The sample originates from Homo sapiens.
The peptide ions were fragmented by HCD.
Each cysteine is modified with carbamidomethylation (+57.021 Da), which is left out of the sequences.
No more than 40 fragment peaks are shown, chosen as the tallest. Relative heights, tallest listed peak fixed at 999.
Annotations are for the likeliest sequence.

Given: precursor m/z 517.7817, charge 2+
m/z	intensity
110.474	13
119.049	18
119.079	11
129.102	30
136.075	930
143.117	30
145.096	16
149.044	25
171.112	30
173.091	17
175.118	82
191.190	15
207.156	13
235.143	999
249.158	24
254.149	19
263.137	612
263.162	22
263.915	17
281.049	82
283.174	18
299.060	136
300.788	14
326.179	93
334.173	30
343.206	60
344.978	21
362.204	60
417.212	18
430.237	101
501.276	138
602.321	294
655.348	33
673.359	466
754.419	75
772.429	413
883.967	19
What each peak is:
- 136.075: imm Y
- 143.117: internal-VA-CO
- 145.096: internal-AT-CO
- 171.112: internal-VA
- 173.091: internal-AT
- 175.118: y1
- 235.143: a2
- 263.137: b2
- 326.179: y3-NH3
- 334.173: internal-YVA
- 343.206: y3
- 362.204: b3
- 430.237: y4
- 501.276: y5
- 602.321: y6
- 655.348: y7-H2O
- 673.359: y7
- 754.419: y8-H2O
- 772.429: y8
Possible sequences:
  VYVATASPAR - near certain
PTMs: none
Elemental formula: C46H75N13O14
Mass error: -6.6 ppm
Protein match: Omega-amidase NIT2 (NIT2, Q9NQR4)
Protein positions: 201-210
Observed mass: 1033.549 Da
Residues the ladder does not order: V1-Y2, P8-A9